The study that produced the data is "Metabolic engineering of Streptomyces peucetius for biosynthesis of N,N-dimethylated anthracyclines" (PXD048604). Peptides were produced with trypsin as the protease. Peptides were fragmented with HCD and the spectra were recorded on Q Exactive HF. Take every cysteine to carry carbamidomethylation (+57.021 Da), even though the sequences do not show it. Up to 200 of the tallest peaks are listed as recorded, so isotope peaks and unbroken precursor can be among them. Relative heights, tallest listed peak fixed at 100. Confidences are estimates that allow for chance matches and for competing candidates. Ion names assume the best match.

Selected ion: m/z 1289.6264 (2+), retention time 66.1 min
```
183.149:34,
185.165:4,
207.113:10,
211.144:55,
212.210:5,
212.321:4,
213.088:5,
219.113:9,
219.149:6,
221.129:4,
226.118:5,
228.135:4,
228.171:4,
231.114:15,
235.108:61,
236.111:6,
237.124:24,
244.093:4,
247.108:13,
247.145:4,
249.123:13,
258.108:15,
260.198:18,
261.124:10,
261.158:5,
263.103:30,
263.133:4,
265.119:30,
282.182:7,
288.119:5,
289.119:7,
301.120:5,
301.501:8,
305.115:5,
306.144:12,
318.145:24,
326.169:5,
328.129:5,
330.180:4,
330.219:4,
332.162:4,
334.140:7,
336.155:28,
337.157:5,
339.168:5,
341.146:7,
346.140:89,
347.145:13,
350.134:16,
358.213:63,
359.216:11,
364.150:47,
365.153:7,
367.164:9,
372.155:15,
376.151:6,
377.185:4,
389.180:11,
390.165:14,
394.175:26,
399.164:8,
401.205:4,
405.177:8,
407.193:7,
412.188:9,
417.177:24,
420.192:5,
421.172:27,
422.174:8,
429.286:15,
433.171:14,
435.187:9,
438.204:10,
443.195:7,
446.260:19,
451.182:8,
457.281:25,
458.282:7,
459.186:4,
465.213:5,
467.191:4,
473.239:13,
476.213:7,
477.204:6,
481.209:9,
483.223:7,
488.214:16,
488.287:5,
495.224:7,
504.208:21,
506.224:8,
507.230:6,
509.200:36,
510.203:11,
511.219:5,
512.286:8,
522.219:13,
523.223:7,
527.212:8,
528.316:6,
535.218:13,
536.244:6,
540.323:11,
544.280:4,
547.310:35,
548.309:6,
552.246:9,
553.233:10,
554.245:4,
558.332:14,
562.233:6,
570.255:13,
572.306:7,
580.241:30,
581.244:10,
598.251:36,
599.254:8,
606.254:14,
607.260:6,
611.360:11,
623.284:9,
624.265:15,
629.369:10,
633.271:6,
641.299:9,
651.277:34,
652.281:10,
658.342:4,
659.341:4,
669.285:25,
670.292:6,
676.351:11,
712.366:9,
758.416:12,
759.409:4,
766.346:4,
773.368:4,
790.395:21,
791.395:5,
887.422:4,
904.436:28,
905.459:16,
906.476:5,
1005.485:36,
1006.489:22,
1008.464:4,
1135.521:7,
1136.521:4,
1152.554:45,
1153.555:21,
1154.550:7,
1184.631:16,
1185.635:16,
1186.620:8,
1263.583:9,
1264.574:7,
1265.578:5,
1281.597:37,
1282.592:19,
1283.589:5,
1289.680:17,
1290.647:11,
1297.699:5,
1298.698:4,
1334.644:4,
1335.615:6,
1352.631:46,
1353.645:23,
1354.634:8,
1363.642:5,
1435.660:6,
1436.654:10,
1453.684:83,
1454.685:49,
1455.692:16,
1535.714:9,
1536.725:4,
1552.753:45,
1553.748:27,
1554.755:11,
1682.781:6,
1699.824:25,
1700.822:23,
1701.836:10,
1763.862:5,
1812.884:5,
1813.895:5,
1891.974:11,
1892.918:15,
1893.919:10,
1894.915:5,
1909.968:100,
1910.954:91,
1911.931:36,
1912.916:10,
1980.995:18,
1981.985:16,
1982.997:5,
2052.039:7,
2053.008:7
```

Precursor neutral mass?
The m/z less the proton mass (1.00728), all multiplied by 2, is 2577.238 Da.

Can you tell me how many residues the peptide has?
The peptide is 23 residues long.

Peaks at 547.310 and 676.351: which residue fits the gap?
The distance between the peaks is 129.041, which fits the residue mass of glutamate (E), 129.043.

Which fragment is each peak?
y2+ 260.198; y4+ 446.260; y5+ 547.310; y6+ 676.351; y7+ 790.395; y8+ 904.436; y9+ 1005.485; y10+ 1152.554; y11+ 1281.597; y11++ 641.299; y12+ 1352.631; y13+ 1453.684; y14+ 1552.753; y15+ 1699.824; y16+ 1812.884; y17+ 1909.968; y18+ 1980.995; y19+ 2052.039; b2+ 263.103; b3+ 364.150; b4+ 527.212; b5+ 598.251; b6+ 669.285; b7+ 766.346; y6-H2O+ 658.342; y7-NH3+ 773.368; y8-NH3+ 887.422; y10-NH3+ 1135.521; y11-H2O+ 1263.583; y12-NH3+ 1335.615; y13-H2O+ 1435.660; y13-NH3+ 1436.654; y14-NH3+ 1535.714; y15-NH3+ 1682.781; y17-NH3+ 1892.918; b3-H2O+ 346.140; b4-H2O+ 509.200; b5-H2O+ 580.241; b6-H2O+ 651.277; a2+ 235.108; a3+ 336.155; a5+ 570.255; int PL-CO 183.149; int PL 211.144; int FV-CO 219.149; int FT-CO 221.129; int FT-H2O 231.114; int TY-CO 237.124; int NE 244.093; int TY-H2O 247.108; int FV 247.145; int FT 249.123; int LF 261.158; int TY 265.119; int APL 282.182; int ETG 288.119; int YAA 306.144; int PLF 358.213; int FTY-H2O 394.175; int VTAE 401.205; int TYAA 407.193; int FTY 412.188; int PLFV 457.281; int TNNE 459.186; int FTYA 483.223; int PLFVT 558.332; int PLFVTA 629.369; a2+ iso1 236.111; a3+ iso1 337.157; b3-H2O+ iso1 347.145; int PLF iso1 359.216; b3+ iso1 365.153; int PLFV iso1 458.282; b4-H2O+ iso1 510.203; y5+ iso1 548.309; b5-H2O+ iso1 581.244; b5+ iso1 599.254; b6-H2O+ iso1 652.281; b6+ iso1 670.292; y7+ iso1 791.395; y9+ iso1 1006.489; y10-NH3+ iso1 1136.521; y10+ iso1 1153.555; y10+ iso2 1154.550; y11+ iso1 1282.592; y11+ iso2 1283.589; y12+ iso1 1353.645; y13+ iso1 1454.685; y13+ iso2 1455.692; y14-NH3+ iso1 1536.725; y14+ iso1 1553.748; y14+ iso2 1554.755; y15+ iso1 1700.822; y15+ iso2 1701.836; y16+ iso1 1813.895; y17-NH3+ iso1 1893.919; y17-NH3+ iso2 1894.915; y18+ iso1 1981.985; y18+ iso2 1982.997

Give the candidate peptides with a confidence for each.
- DFTYAAPLFVTAEFTNNETGEIK (almost certain, 99%)

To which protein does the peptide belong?
DNA-directed RNA polymerase subunit beta (rpoB, A0ABY6IC83), residues 114 to 136.

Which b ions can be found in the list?
b2, b3, b4, b5, b6 and b7.